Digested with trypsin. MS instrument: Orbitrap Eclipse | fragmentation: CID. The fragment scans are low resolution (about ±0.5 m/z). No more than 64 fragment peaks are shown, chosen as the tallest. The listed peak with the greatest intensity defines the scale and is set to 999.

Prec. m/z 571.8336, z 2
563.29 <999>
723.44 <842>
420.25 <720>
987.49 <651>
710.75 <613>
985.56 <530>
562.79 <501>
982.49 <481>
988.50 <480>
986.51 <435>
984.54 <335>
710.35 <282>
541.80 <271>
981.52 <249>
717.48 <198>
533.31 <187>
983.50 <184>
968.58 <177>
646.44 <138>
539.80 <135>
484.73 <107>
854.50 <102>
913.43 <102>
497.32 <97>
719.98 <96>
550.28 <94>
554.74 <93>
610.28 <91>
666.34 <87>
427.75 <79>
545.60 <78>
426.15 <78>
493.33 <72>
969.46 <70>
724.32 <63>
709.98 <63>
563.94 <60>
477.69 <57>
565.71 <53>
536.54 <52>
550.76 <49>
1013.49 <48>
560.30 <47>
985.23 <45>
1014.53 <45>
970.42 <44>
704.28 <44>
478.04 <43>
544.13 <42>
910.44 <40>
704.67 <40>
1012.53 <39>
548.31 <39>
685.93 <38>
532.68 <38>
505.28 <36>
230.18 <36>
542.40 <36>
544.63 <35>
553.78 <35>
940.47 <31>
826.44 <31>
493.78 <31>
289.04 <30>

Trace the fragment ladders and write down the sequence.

The uncharged mass of the precursor at m/z 571.8336 (2+) is 1141.653 Da.

y series (read from the C-terminus; start 19.018, water plus a proton):
y2 289.04: +270.02 = a gap that may be N + R (this step gives no order)
y3 426.15: +137.11 = H
y4 497.32: +71.17 = A
y5 610.28: +112.96 = L/I
y6 723.44: +113.16 = L/I
Last y -> MH+ (whole peptide): 419.22 = D with the terminal +304.21

b ladder from the N-terminus, baseline proton = 1.007:
b1 420.25: +419.24 = D with the terminal +304.21
b2 533.31: +113.06 = L/I
b3 646.44: +113.13 = L/I
b4 717.48: +71.04 = A
b5 854.50: +137.02 = H
b6 968.58: +114.08 = N
Beyond the last b ion, up to the whole peptide (MH+, less water): 156.07 = R

The matched peptide is (tmtpro)-DLLAHNR, calculated mass 1141.653 Da. Note that the steps do not separate L from I.

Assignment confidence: 0.99
Annotation:
289.04: y2+
420.25: b1+
426.15: y3+
484.73: b6++
497.32: y4+
505.28: a2+
533.31: b2+
562.79: p-H2O++
610.28: y5+
646.44: b3+
717.48: b4+
723.44: y6+
724.32: y6+ isotope
854.50: b5+
968.58: b6+
969.46: b6+ isotope